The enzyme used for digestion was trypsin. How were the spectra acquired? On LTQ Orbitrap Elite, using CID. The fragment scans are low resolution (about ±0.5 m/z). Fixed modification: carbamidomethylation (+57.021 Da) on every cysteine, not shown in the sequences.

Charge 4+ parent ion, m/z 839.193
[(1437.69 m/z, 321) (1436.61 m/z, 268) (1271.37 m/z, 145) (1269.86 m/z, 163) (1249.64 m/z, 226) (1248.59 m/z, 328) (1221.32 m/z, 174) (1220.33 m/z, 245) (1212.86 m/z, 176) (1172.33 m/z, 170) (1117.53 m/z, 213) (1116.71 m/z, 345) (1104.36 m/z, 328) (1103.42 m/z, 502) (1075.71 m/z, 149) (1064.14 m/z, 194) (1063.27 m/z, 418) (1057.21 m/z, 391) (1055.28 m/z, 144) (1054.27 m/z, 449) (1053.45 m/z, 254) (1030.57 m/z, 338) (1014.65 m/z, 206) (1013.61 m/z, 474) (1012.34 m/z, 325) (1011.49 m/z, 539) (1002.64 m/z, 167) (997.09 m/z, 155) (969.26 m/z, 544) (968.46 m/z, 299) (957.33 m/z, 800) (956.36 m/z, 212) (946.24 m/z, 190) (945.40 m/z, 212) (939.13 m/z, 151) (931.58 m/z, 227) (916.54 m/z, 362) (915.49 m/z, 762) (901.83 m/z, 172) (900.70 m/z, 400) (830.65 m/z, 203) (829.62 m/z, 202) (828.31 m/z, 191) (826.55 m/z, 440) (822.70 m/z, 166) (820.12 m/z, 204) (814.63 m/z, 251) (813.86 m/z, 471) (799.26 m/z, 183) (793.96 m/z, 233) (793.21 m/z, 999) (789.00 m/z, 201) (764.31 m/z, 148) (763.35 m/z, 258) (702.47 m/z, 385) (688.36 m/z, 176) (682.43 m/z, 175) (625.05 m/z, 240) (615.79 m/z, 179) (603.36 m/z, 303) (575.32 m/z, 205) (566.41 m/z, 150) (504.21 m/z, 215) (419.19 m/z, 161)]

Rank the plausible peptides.
GKHKAEYTPHVDTGDYIIVLNADKVAVTGNK (high)

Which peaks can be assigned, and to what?
419.19 (y4); 504.21 (b5-18); 575.32 (b10(2+)); 682.43 (b12(2+)); 688.36 (y7); 813.86 (y23(3+)); 900.70 (b16(2+)); 915.49 (b8); 916.54 (b8 M+1); 931.58 (y9); 957.33 (b17(2+)); 1002.64 (y10); 1011.49 (y28(3+)); 1013.61 (b18(2+)); 1053.45 (y20(2+)); 1057.21 (y29(3+)); 1063.27 (b19(2+)); 1103.42 (y21(2+)); 1116.71 (y11); 1117.53 (y11 M+1); 1220.33 (y23(2+)); 1248.59 (b11); 1249.64 (b11 M+1); 1269.86 (b23(2+))

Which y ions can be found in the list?
y4, y7, y9, y10, y11, y20, y21, y23, y28 and y29.

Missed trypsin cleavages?
The count is 3, after K2, K4 and K24.

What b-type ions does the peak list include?
b8, b10, b11, b12, b16, b17, b18, b19 and b23.

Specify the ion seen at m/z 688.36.
The m/z 688.36 peak is y7, meaning the last 7 residues (VAVTGNK), charge 1+.